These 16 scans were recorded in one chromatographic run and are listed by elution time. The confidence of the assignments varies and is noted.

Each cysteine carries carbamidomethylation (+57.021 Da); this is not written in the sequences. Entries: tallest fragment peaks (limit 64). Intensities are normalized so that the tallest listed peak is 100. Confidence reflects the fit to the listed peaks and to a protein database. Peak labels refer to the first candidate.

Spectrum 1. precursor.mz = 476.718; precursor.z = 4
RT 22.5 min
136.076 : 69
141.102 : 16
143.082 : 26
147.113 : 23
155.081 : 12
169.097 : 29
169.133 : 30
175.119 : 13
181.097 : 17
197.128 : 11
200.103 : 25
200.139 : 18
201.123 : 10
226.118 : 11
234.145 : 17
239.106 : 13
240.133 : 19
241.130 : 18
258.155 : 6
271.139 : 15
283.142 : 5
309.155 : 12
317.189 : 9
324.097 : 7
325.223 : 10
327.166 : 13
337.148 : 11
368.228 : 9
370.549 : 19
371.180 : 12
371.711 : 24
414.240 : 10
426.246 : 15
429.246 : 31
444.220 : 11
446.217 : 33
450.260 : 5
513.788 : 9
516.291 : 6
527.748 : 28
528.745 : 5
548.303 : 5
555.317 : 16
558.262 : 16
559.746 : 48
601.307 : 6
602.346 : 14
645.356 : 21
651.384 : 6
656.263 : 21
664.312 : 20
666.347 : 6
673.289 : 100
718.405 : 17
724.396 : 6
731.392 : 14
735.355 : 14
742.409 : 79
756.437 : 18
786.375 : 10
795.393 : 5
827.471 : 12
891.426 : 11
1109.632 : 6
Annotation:
136.076,immonium Y
147.113,y1
234.145,y2
241.130,b2-17
258.155,b2
337.148,b6(2+)
444.220,b4
527.748,y8-64(2+)
558.262,b5
559.746,y8(2+)
656.263,b6-17
666.347,y5
673.289,b6
731.392,y6-64
786.375,b7
795.393,y6
891.426,y7-64
Call: TREGNDLYCEM[Oxidation]K[Dimethyl]ESK
Conf.: very likely, 85%
Next best: anything else [long shot, 15%]
Molecular formula: C77H126N22O30S2; Calculated mass: 1902.8452 Da; Species: Phaeocystis antarctica; Order not fixed by the main ion series: T1-R2, E3-G4, Y8-C9, M11-E13

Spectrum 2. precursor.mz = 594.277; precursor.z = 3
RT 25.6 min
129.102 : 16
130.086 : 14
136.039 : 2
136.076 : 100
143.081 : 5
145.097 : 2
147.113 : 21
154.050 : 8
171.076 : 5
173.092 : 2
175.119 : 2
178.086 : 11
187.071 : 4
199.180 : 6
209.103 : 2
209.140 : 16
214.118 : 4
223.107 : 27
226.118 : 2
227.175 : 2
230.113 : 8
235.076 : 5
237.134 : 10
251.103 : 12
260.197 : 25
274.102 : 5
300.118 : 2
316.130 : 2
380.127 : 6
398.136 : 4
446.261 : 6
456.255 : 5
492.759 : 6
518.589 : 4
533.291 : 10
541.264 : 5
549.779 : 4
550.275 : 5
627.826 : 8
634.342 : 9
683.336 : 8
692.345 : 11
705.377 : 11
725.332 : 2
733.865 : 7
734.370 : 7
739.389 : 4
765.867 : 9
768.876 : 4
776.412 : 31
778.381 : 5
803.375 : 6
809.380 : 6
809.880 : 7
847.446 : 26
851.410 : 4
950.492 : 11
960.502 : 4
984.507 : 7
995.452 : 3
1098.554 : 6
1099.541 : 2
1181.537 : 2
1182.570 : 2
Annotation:
129.102,y1-18
130.086,y1-17
136.076,immonium Y
143.081,internal-AA
145.097,internal-AT-28
147.113,y1
173.092,internal-AT
187.071,internal-EG
209.103,internal-HA
214.118,internal-VN
223.107,a2
235.076,internal-SM[Oxidation]
251.103,b2
260.197,y2
274.102,internal-SGE
380.127,b3-18
398.136,b3
446.261,y4
492.759,y10(2+)
533.291,y5
541.264,y11-17(2+)
549.779,y11(2+)
627.826,y13(2+)
634.342,y6
683.336,y14-18(2+)
692.345,y14(2+)
705.377,y7
733.865,y15-64(2+)
734.370,y15-64(2+)+i
765.867,y15(2+)
776.412,y8
809.380,y16(2+)
809.880,y16(2+)+i
847.446,y9
984.507,y10
1098.554,y11
Call: YSM[Oxidation]EGVNHAAATSGEIK
Conf.: near certain, 99%
Molecular formula: C74H117N21O28S; Calculated mass: 1779.8098 Da; Species: Phaeocystis antarctica; Termini: one end was not made by the enzyme; Order not fixed by the main ion series: G5-V6, G14-E15

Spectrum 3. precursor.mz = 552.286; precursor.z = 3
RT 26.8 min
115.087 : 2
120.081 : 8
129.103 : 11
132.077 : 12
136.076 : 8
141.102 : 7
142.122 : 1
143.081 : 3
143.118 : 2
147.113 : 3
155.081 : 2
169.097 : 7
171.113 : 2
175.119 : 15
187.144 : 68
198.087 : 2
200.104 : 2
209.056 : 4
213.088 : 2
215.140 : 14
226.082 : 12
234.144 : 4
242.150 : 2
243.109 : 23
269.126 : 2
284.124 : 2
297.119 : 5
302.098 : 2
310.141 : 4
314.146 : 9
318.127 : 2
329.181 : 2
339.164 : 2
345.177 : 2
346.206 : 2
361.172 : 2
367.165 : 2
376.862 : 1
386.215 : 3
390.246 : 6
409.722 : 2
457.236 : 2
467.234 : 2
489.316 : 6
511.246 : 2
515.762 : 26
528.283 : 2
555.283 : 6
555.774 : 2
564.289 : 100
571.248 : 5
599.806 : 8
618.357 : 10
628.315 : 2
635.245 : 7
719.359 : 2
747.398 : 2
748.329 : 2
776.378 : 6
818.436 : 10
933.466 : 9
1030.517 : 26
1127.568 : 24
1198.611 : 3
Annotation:
141.102,internal-AP-28
169.097,internal-AP
175.119,y1
187.144,a2
200.104,internal-QA
213.088,internal-PD
215.140,b2
243.109,internal-NQ
284.124,internal-PDA
310.141,internal-PPD
314.146,internal-NQA
329.181,b3
390.246,y3
409.722,y7(2+)
457.236,b4
467.234,y8(2+)
489.316,y4
511.246,b5-17
515.762,y9(2+)
528.283,b5
555.283,y10-18(2+)
555.774,y10-17(2+)
564.289,y10(2+)
599.806,y11(2+)
618.357,y5
747.398,y6
818.436,y7
933.466,y8
1030.517,y9
1127.568,y10
1198.611,y11
Call: TLNQAPPDAEEVSKR
Conf.: near certain, 99%
Molecular formula: C69H115N21O26; Calculated mass: 1653.8322 Da; Species: Phaeocystis antarctica; Termini: one end was not made by the enzyme; Order not fixed by the main ion series: T1-L2, S13-K14

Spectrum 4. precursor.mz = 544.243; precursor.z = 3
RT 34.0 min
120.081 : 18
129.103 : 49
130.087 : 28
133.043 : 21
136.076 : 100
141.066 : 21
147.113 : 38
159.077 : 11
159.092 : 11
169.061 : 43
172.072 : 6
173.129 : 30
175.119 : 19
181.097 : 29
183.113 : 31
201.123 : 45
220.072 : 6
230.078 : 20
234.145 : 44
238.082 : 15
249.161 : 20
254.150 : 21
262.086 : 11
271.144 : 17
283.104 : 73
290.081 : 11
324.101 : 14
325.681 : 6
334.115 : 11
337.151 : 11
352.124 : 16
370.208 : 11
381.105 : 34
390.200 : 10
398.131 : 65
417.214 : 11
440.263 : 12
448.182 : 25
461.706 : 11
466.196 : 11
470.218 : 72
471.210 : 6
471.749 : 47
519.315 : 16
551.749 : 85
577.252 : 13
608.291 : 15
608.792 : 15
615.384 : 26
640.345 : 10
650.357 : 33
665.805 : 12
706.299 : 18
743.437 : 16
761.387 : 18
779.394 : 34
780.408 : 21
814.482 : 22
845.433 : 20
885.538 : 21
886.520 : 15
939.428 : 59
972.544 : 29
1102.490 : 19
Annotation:
129.103,y1-18
130.087,y1-17
133.043,immonium C(cam)
136.076,immonium Y
147.113,y1
159.077,a2
169.061,b2-18
172.072,internal-GN
230.078,internal-ND
234.145,y2
262.086,internal-CE-28
283.104,b3-18
290.081,internal-CE
324.101,internal-YC
325.681,y5(2+)
390.200,y6(2+)
398.131,b4-18
417.214,internal-EMK[Dimethyl]
461.706,y7-17(2+)
470.218,y7(2+)
519.315,y4
551.749,y8(2+)
577.252,internal-CEMK[Dimethyl]
608.291,y9(2+)
608.792,y9(2+)+i
650.357,y5
665.805,y10(2+)
761.387,y6-18
779.394,y6
939.428,y7
1102.490,y8
Call: EGNDLYCEMK[Dimethyl]ESK
Conf.: very likely, 90%
Molecular formula: C67H107N17O26S2; Calculated mass: 1629.7015 Da; Species: Phaeocystis antarctica; Order not fixed by the main ion series: E1-N3, K10-E11

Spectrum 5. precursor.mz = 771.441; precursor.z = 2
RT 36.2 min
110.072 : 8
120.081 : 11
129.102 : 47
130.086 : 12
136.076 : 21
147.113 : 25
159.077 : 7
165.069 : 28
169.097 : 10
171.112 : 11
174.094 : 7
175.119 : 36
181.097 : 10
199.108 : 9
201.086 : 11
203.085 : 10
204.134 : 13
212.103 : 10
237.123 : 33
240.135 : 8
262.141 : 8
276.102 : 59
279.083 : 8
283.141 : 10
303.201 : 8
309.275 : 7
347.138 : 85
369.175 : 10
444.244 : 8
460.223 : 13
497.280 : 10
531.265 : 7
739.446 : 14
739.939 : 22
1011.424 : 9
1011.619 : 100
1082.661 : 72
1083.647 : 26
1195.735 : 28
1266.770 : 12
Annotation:
129.102,y1-18
130.086,y1-17
147.113,y1
169.097,internal-AP
212.103,b2-64
240.135,internal-APA
262.141,y2
276.102,b2
283.141,b3-64
347.138,b3
460.223,b4
531.265,b5
739.446,precursor-64(2+)
1011.619,y9
1082.661,y10
1195.735,y11
1266.770,y12
Call: M[Oxidation]QAIAPAAK[Trimethyl]VLQDK
Conf.: long shot, 35%
Next best: anything else [likely, 65%]

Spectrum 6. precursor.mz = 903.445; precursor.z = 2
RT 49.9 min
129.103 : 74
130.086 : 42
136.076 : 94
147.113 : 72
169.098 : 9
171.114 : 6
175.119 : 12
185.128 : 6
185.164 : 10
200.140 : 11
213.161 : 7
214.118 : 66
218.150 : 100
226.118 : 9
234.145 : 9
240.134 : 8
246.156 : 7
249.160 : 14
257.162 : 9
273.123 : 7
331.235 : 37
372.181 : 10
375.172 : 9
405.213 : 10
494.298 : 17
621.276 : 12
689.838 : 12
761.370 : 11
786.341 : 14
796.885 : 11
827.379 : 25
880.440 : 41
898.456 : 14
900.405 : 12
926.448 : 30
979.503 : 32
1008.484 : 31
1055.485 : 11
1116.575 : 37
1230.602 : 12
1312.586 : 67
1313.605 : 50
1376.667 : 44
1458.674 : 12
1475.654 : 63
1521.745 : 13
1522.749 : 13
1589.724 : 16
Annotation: -
Call: no confident match

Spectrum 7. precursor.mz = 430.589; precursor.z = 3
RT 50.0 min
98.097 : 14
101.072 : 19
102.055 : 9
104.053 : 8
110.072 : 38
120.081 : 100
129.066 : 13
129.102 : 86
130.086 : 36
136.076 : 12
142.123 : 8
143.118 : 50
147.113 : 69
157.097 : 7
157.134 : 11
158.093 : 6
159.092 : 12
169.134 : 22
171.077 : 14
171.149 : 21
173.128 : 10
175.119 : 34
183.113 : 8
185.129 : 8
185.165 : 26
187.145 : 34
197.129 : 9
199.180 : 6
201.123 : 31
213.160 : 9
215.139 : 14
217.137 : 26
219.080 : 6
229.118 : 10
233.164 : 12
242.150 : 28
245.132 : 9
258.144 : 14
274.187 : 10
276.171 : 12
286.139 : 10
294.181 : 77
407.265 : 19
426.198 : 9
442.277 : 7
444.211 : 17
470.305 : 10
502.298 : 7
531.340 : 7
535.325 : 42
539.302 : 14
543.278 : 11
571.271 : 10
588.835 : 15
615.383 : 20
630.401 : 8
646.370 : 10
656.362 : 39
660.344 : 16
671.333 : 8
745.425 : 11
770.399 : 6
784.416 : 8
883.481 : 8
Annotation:
102.055,immonium E
120.081,immonium F
129.102,y1-18
130.086,y1-17
147.113,y1
169.134,b3-18(2+)
185.165,a2
213.160,b2
242.150,internal-GAI
276.171,y2-18
286.139,internal-EGV
294.181,y2
407.265,y3
444.211,internal-K[Methyl]DEG
535.325,y5
539.302,y10(2+)
588.835,y11(2+)
656.362,b6
883.481,b9
Call: IVK[Methyl]DEGVGAIFK
Conf.: toss-up, 40%
Next best: IVKD[Methyl]EGVGAIFK [long shot, 35%]; IVKDE[Methyl]GVGAIFK [long shot, 10%]
Too few site-determining ions to place the modification firmly.
Species: Phaeocystis antarctica

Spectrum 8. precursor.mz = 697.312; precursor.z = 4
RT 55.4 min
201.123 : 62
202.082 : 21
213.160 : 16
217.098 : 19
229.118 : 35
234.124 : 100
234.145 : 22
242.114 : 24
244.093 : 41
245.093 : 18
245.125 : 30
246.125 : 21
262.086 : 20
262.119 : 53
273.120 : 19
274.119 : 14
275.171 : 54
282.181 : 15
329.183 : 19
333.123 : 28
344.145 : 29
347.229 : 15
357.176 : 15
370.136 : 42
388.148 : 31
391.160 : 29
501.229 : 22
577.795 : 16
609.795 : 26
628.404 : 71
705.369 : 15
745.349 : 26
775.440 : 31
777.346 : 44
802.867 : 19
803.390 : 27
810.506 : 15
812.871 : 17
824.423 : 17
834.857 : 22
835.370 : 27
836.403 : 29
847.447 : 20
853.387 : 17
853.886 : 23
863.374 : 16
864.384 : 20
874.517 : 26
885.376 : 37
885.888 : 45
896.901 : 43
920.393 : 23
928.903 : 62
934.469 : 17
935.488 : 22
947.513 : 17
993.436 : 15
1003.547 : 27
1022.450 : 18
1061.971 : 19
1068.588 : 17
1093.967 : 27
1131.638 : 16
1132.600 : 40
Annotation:
201.123,y2-17
202.082,b3
244.093,internal-GAD
245.125,a4
273.120,b4
275.171,y3
357.176,internal-GADI
370.136,b5-18
388.148,b5
501.229,b6
577.795,y11-64(2+)
609.795,y11(2+)
745.349,y14-64(2+)
777.346,y14(2+)
802.867,y15-64(2+)
834.857,y15(2+)
853.387,y16-64(2+)
853.886,y16-64(2+)+i
885.376,y16(2+)
896.901,y17-64(2+)
920.393,y17-17(2+)
928.903,y17(2+)
934.469,y9
1061.971,y20-64(2+)
1093.967,y20(2+)
Call: GSGADIVGSWSTDGYDHM[Oxidation]ESK[Methyl]SVDGAK
Conf.: long shot, 15%
Next best: GSGADIVGSWSTDGYDHM[Oxidation]ESKSVD[Methyl]GAK [long shot, 10%]; GSGADIVGSWSTDGYDHM[Oxidation]E[Methyl]SKSVDGAK [long shot, 10%]; anything else [likely, 65%]
Too few site-determining ions to place the modification firmly.

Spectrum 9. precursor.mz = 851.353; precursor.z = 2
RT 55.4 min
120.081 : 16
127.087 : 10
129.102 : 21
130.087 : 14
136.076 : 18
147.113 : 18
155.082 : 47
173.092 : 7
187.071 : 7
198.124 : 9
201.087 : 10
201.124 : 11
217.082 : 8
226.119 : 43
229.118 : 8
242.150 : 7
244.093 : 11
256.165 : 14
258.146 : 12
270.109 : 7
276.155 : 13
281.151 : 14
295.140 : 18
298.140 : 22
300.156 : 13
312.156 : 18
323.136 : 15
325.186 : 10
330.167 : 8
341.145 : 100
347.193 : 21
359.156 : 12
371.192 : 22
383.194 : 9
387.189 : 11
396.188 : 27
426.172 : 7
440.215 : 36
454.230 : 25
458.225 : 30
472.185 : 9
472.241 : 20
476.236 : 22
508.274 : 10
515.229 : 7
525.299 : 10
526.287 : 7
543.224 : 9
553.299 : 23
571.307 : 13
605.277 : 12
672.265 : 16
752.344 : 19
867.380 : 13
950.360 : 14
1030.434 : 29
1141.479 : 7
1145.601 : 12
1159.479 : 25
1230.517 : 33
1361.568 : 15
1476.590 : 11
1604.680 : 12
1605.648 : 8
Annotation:
120.081,immonium F
127.087,a2
129.102,y1-18
130.087,y1-17
136.076,immonium Y
147.113,y1
155.082,b2
173.092,internal-AE-28
187.071,internal-AD
198.124,a3
201.087,internal-AE
226.119,b3
244.093,internal-GAD
258.146,y2-18
276.155,y2
323.136,b4-18
330.167,y3-17
341.145,b4
347.193,y3
458.225,y4-18
472.185,b5
476.236,y4
515.229,a6
543.224,b6
605.277,y5
672.265,b7
752.344,y6
867.380,y7
950.360,b9
1030.434,y8
1141.479,y9-18
1159.479,y9
1230.517,y10
1361.568,y11
1476.590,y12
Call: PGADMAEYDFEEAEK
Conf.: near certain, 99%
Molecular formula: C73H104N16O29S; Calculated mass: 1700.6876 Da; Order not fixed by the main ion series: P1-G2

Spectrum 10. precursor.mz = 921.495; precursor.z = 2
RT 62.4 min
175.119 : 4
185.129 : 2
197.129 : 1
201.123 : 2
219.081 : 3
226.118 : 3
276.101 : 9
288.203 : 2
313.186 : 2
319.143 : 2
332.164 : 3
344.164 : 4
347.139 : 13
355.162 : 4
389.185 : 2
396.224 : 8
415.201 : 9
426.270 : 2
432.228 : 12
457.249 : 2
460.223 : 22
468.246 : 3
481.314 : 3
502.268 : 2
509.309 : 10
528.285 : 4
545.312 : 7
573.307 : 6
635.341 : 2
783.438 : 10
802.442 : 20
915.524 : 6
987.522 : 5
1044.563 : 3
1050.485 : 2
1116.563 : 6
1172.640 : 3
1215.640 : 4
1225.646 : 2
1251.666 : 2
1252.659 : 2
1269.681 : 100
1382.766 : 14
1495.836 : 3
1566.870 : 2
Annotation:
175.119,y1
185.129,internal-AL
226.118,b3
288.203,y2
332.164,internal-YAP
457.249,y8-17(2+)
502.268,b5
545.312,a6
573.307,b6
635.341,y11(2+)
783.438,y7-18
1172.640,y10
1251.666,y11-18
1252.659,y11-17
1269.681,y11
Call: APGIYAPT[Formyl]IEGQEKALR
Conf.: long shot, 20%
Next best: APGIYAPTIEGQEK[Formyl]ALR [long shot, 15%]; anything else [likely, 65%]
Too few site-determining ions to place the modification firmly.

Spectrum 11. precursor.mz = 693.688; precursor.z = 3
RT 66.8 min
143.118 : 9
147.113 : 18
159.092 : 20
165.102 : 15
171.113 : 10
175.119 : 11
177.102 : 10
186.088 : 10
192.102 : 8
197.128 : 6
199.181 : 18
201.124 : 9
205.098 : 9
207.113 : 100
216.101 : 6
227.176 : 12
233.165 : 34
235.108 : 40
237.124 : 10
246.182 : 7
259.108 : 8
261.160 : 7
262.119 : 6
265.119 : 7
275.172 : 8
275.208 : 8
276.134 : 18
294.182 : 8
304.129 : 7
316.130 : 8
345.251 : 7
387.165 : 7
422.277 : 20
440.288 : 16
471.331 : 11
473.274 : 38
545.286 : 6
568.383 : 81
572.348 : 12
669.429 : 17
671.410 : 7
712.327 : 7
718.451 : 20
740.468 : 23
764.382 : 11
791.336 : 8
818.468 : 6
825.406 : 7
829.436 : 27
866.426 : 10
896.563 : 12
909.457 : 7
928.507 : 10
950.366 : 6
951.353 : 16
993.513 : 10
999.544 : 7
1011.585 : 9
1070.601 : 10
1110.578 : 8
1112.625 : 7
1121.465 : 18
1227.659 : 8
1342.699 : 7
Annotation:
147.113,y1
233.165,a2
246.182,y2
261.160,b2
345.251,y3
545.286,y9-17(2+)
718.451,y6
993.513,y8
Call: FLPAKDEN[Deamidated]GLCDPYIVVK
Conf.: likely, 70%
Next best: FLPAKDENGLCDPYIVVK via the M+1 peak [long shot, 10%]; anything else [long shot, 20%]
A deamidated peptide is hard to tell from a heavier isotope of the unmodified one.

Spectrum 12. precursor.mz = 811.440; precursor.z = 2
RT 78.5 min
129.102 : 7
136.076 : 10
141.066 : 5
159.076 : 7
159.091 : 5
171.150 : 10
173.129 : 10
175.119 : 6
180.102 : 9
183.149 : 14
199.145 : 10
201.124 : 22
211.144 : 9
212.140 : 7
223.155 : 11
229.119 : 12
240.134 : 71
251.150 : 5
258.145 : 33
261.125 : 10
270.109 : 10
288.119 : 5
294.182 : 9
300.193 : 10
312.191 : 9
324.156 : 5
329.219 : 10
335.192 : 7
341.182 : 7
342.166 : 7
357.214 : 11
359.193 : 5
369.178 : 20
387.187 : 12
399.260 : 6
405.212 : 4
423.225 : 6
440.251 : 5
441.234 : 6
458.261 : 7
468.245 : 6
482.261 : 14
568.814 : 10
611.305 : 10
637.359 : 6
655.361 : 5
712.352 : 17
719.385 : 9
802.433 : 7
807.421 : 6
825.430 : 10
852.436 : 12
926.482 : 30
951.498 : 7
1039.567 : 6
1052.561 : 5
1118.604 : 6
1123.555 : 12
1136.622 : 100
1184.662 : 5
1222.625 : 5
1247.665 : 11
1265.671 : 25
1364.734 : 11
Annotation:
136.076,immonium Y
173.129,a2
175.119,y1
201.124,b2
300.193,b3
399.260,b4
802.433,precursor-17(2+)
852.436,y7
951.498,y8
1123.555,y10
1222.625,y11
Call: TVVVVGDVPGFYVNR via the M+1 peak
Conf.: very likely, 85%
Next best: anything else [long shot, 15%]
Molecular formula: C75H117N19O21; Calculated mass: 1619.8671 Da; Species: Phaeocystis antarctica; Order not fixed by the main ion series: T1-V2, G6-D7, P9-N14

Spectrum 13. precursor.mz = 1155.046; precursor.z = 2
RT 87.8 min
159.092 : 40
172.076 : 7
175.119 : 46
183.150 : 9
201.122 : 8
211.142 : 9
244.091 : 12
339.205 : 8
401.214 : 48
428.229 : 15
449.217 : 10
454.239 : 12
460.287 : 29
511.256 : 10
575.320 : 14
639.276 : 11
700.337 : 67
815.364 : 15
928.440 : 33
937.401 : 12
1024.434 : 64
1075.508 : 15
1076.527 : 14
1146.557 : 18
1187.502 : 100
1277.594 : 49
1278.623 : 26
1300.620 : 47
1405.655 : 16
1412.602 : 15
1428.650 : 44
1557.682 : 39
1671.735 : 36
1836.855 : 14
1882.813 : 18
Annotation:
175.119,y1
401.214,y3
700.337,y6
815.364,y7
928.440,y8
1075.508,y9
1146.557,y10
1277.594,y11
1405.655,y12
Call: FLNEDNGLQMAFLDGNQPER via the M+1 peak
Conf.: likely, 80%
Next best: FLNEDN[Deamidated]GLQMAFLDGNQPER [long shot, 10%]
A deamidated peptide is hard to tell from a heavier isotope of the unmodified one.
Species: Phaeocystis antarctica

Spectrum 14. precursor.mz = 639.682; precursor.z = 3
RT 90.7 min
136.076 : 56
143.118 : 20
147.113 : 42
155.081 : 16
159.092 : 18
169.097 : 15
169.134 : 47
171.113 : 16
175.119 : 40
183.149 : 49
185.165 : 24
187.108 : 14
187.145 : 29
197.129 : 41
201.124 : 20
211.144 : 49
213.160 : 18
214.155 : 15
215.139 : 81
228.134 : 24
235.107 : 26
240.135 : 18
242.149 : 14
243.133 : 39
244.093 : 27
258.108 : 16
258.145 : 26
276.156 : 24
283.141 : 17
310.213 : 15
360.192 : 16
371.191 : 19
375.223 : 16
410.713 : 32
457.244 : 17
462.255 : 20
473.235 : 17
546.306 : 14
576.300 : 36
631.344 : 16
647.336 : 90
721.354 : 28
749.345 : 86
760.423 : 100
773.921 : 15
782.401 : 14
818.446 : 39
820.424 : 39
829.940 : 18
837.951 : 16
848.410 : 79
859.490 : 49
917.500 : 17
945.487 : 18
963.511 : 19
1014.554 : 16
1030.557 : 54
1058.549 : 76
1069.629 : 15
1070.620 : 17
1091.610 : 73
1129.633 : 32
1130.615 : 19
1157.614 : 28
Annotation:
147.113,y1
169.097,internal-SV-18
169.134,internal-VP-28
183.149,internal-PL-28
185.165,internal-LV-28
187.108,internal-SV
197.129,internal-VP
211.144,internal-PL
213.160,internal-LV
214.155,internal-QL-28
215.139,a2
228.134,internal-LN
242.149,internal-QL
243.133,b2
258.108,internal-EQ
258.145,y2-18
276.156,y2
310.213,internal-VPL
371.191,b3
375.223,y3
462.255,y4
576.300,y5
647.336,y6
721.354,a6
749.345,b6
760.423,y7
773.921,y14(2+)
837.951,y15(2+)
848.410,b7
859.490,y8
1030.557,a9
1058.549,b9
1069.629,y10
1157.614,b10
Call: IEQLNEVPLVLANSVEK with a sodium ion in place of a proton (+21.982 Da) (unlocalised)
Conf.: very likely, 90%
Species: Phaeocystis antarctica

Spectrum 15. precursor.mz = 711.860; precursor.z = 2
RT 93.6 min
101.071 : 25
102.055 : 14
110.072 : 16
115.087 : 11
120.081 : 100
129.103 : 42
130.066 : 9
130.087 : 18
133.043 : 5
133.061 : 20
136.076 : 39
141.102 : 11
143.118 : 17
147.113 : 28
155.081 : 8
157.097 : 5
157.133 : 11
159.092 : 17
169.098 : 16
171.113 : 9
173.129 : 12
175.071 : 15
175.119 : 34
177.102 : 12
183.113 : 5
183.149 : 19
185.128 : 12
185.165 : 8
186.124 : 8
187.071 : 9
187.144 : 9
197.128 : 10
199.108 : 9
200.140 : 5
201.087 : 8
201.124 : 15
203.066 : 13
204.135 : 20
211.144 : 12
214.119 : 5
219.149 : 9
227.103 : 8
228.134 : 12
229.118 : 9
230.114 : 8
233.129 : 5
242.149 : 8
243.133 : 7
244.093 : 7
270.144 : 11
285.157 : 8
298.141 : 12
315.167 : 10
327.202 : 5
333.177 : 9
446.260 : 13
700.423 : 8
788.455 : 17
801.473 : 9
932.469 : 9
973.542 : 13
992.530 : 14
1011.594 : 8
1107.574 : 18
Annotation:
101.071,immonium Q
102.055,immonium E
120.081,immonium F
129.103,y1-18
130.087,y1-17
147.113,y1
175.071,a2
186.124,y2-18
203.066,b2
204.135,y2
298.141,b3-18
315.167,y3-18
333.177,y3
446.260,y4
788.455,y7
992.530,y9
1107.574,y10
Call: DSIDGFTQLLEGK
Conf.: near certain, 99%
Molecular formula: C62H99N15O23; Calculated mass: 1421.7038 Da; Species: Phaeocystis antarctica; Termini: one end was not made by the enzyme; Order not fixed by the main ion series: D1-S2, G5-F6, T7-L9

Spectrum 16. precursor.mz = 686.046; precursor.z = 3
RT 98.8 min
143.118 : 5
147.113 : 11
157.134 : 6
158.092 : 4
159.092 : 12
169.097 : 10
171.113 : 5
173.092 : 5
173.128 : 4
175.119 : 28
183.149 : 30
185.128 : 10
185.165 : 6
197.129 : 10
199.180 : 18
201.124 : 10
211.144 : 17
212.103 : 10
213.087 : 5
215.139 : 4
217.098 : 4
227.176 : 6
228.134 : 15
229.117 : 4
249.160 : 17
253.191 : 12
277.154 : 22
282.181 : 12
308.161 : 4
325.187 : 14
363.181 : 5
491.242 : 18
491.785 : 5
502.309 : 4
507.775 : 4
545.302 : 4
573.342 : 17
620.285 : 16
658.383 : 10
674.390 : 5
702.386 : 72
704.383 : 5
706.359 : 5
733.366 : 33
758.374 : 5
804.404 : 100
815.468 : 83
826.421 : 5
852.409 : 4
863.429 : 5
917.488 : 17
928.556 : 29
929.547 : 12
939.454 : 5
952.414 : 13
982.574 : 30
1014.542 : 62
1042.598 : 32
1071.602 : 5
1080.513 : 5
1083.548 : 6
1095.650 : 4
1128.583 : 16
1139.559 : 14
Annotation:
157.134,internal-IA-28
158.092,y1-17
173.092,internal-TA
175.119,y1
183.149,internal-PI-28
185.128,internal-IA
199.180,internal-LI-28
211.144,internal-PI
212.103,internal-NP
227.176,internal-LI
228.134,internal-IN
253.191,b2-17
282.181,internal-PIA
325.187,internal-INP
363.181,y3
491.242,y4
502.309,b4
507.775,y9(2+)
573.342,b5
620.285,y5
674.390,a6
702.386,b6
733.366,y6
804.404,y7
815.468,b7
917.488,y8
928.556,b8
1014.542,y9
1042.598,b9
1128.583,y10
Call: IK[Dimethyl]MTAELINPIAIEQGMR
Conf.: very likely, 85%
Next best: anything else [long shot, 15%]
Molecular formula: C90H158N24O26S2; Calculated mass: 2055.1221 Da; Species: Phaeocystis antarctica; Order not fixed by the main ion series: I1-T4, G16-M17

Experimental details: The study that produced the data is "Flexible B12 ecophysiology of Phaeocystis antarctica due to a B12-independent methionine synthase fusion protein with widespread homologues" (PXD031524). This one is from Phaeocystis antarctica. Tryptic digests of culture proteins; trap and C18 reverse-phase nano-LC (140 min gradient) on a Q Exactive Orbitrap, data-dependent top-10 MS2, label-free. The protease used was trypsin. Instrument: Q Exactive.